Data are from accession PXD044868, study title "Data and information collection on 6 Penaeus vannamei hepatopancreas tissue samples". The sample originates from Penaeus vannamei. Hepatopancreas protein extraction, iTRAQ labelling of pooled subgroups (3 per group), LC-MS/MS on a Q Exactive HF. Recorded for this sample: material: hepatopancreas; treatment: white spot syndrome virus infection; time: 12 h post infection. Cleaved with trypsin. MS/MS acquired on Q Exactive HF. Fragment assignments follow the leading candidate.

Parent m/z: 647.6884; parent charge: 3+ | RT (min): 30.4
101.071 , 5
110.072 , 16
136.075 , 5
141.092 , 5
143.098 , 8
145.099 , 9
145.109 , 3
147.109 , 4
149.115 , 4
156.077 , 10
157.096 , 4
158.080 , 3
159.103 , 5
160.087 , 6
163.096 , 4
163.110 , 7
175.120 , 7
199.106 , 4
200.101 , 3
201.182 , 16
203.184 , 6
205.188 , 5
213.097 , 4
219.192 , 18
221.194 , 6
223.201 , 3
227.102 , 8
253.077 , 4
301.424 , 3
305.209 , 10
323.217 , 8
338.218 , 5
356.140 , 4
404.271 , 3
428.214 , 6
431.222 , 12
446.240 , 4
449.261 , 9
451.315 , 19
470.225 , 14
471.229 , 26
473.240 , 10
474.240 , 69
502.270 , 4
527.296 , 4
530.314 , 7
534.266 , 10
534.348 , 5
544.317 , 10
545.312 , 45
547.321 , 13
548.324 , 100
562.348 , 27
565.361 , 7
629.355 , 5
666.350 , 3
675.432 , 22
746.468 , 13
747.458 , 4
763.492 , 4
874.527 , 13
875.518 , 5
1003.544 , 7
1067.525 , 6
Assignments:
548.324,y2-NH3
562.348,b3
675.432,b4
451.315,y1
746.468,b5
874.527,b6
534.266,y6(2+)
305.209,tag ion
449.261,b2
565.361,y2
1067.525,y6
101.071,Q immonium
534.348,a3
502.270,y6-CH4SO(2+)
Top hit: [+304.2054]-GSILAQPEEM[+15.9949]NK[+304.2054]
Confidence: 90%
Could also be: [+304.2054]-GSILAQP[+15.9949]EEMNK[+304.2054], probability 10%
PTMs: an iTRAQ 8-plex tag on the N-terminus, oxidation on M10 and an iTRAQ 8-plex tag on K12
Chemical formula: C69[13C]14H141N21[15N]2O27S
Calculated monoisotopic mass: 1940.0498 Da
Cleavages seen: 7 of 11
Protein: Cystathionine beta-synthase (C7M84_021871, A0A3R7PF73)
Protein's organism: Penaeus vannamei
Specificity: one end was not made by the enzyme
Order taken from the database: G1-S2, P7-M10